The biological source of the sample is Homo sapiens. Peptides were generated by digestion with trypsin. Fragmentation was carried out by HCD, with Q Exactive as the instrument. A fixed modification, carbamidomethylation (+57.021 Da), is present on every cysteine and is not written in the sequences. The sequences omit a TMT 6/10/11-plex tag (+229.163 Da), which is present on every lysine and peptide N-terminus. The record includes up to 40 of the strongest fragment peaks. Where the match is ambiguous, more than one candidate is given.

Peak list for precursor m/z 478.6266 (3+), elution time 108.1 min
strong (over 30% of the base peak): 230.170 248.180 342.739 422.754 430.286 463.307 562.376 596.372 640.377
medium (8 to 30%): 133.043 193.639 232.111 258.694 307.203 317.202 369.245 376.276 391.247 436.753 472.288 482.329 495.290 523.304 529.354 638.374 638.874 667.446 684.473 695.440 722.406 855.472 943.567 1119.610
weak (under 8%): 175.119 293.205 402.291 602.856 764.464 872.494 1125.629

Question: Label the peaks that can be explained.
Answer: [(463.31, "y2"), (230.17, "whole tag"), (596.37, "b3-NH3"), (562.38, "y3"), (376.28, "y1"), (436.75, "b5 2+"), (722.41, "y4"), (695.44, "b4-NH3"), (482.33, "b2-NH3"), (133.04, "imm(C(cam))"), (307.20, "b3 2+"), (193.64, "b1 2+"), (855.47, "b5-NH3"), (872.49, "b5")]

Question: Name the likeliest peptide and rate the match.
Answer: {"RLNVCVSK": "99%"}